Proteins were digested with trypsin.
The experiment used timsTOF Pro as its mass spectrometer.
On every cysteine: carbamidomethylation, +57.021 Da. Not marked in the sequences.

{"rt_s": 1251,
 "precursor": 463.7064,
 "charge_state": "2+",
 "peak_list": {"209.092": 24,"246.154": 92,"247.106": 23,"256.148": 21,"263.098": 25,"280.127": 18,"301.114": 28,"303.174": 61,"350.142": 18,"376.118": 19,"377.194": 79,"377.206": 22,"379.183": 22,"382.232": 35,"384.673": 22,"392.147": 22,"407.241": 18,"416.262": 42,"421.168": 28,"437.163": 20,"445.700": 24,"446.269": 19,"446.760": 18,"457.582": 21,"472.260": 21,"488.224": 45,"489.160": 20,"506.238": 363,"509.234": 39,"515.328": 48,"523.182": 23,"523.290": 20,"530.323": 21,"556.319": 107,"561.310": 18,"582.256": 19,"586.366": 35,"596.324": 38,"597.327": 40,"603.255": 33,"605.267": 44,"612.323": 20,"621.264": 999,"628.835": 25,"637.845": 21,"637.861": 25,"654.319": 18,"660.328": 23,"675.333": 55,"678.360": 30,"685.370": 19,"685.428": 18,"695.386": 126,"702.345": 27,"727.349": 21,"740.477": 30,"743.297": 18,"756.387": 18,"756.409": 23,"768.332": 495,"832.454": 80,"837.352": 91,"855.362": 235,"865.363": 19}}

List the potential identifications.
ASFDEMAR
Confidence in the match: very strong

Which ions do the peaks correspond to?
246.154 y2, 376.118 int. DEM, 377.194 y3, 384.673 y6++, 392.147 int. FDE, 421.168 b4, 488.224 y4-H2O, 506.238 y4, 523.182 int. FDEM, 603.255 y5-H2O, 621.264 y5, 768.332 y6, 837.352 y7-H2O, 855.362 y7

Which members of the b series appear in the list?
b4.

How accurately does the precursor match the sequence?
We calculate m/z 463.7055, so the error is +2.0 ppm.

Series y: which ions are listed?
y2, y3, y4, y5, y6 and y7.